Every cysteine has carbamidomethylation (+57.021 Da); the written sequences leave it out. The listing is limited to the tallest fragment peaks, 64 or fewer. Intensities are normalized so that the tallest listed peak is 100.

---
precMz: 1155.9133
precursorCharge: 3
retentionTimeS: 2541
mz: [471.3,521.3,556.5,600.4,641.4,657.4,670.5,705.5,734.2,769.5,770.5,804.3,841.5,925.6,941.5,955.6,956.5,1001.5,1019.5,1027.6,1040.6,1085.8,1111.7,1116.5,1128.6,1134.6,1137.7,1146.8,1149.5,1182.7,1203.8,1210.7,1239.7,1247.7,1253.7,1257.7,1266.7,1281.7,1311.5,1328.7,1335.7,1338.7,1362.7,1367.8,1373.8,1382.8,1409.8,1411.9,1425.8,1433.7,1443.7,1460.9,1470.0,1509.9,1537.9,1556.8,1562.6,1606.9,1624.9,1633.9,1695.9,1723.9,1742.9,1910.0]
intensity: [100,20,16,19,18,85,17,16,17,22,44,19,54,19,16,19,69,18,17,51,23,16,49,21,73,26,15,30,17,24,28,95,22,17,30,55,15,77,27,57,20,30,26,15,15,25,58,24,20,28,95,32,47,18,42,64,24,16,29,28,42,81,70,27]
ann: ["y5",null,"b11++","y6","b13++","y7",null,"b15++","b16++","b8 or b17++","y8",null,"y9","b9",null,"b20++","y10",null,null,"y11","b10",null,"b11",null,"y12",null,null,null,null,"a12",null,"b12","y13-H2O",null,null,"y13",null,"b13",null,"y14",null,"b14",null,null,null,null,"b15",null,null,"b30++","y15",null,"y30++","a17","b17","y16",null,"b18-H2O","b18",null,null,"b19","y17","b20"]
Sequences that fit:
1. AVAVADELRDAVAGAGASVWLDAETADALGEPAAGR (confidence 99%)
Chemical formula: C148H237N43O53; Calculated mass: 3464.7172 Da; Cleavages seen: 24 of 35; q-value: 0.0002; Precursor neutral mass: 3464.718 Da; Order taken from the database: A1-D6, E7-R9, P32-R36

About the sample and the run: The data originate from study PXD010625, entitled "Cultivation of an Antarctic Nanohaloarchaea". Sample conditions: run type: fraction series; organism: Candidatus Nanohaloarchaeum antarcticus with Halorubrum lacusprofundi (enrichment co-culture); material: cells (whole cell protein extract); extract: SDS-PAGE gel slice, in-gel trypsin digest; fraction: gel slice below 52 kDa. Protein digestion was performed with trypsin. MS/MS acquired on Orbitrap Fusion Lumos. The fragment scans are low resolution (about ±0.5 m/z).